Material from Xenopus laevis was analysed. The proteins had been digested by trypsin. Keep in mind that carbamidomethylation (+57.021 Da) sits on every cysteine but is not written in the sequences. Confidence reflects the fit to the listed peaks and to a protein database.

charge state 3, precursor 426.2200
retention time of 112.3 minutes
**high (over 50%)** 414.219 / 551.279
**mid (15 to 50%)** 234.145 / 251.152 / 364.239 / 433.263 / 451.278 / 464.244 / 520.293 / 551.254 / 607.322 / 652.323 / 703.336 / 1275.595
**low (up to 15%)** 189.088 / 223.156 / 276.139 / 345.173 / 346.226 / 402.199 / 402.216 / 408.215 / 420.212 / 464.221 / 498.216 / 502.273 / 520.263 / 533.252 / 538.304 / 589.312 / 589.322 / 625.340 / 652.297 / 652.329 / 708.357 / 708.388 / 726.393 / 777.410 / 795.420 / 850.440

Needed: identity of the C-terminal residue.
Residue: lysine (K).

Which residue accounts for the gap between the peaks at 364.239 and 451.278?
A difference of 87.039 is observed; it matches serine (S), residue mass 87.032.

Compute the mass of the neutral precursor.
1275.638 Da, the result of (m/z minus 1.00728) times 3.

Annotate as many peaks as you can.
551.279	y5
234.145	y2
464.244	y4
652.323	y6
251.152	b2
607.322	b6-H2O
520.293	b5-H2O
364.239	b3
433.263	b4-H2O
451.278	b4
346.226	b3-H2O
223.156	a2
538.304	b5
625.340	b6
795.420	b8-H2O
708.357	b7-H2O
420.212	precursor-H2O+++
276.139	y5++
533.252	y5-H2O
726.393	b7
189.088	int(ST)
345.173	y3-H2O

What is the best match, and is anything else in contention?
HLISSSTSTESK (99%)

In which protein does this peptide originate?
14-3-3 domain-containing protein (ywhaq.L, A0A974CWM6), residues 104 to 115.